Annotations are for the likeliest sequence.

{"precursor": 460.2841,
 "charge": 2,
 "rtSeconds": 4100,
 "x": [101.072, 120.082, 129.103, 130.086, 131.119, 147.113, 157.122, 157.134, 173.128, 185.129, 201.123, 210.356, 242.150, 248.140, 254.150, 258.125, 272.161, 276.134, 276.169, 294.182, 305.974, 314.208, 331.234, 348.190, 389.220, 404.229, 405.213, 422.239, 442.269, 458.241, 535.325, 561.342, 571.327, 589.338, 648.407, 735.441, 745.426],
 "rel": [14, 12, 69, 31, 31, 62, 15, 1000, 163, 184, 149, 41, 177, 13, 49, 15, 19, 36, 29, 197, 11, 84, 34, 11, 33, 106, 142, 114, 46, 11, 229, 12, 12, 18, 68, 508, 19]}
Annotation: a2 = 157.134; y6 = 735.441; y4 = 535.325; y2 = 294.182; b2 = 185.129; internal IQ = 242.150; internal IS-CO = 173.128; internal IS = 201.123; y3-NH3 = 405.213; y3 = 422.239; y3-H2O = 404.229; internal ISI = 314.208; y1-H2O = 129.103; y5 = 648.407; y1 = 147.113; b3-H2O = 254.150; internal SIIQ = 442.269; internal QF = 276.134; internal IQF = 389.220; y1-NH3 = 130.086; y2-H2O = 276.169; b3 = 272.161; Q immonium = 101.072; internal QF-CO = 248.140; F immonium = 120.082
Leading candidate: AISIIQFK (99%)
Mods: none
Molecular formula: C44H74N10O11
Calculated mass: 918.5539 Da
Explained intensity: 94%
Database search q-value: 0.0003
Protein's organism: Clostridioides difficile
Measured neutral mass: 918.554 Da
Residues the ladder does not order: A1-I2

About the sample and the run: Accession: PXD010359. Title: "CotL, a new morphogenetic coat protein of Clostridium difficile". The sample material stems from Clostridioides difficile 630. Sample conditions: strain: 630; material: spores; extract: total spore proteins, urea 8 M. The protease here was trypsin. MS instrument: Q Exactive HF | fragmentation: HCD.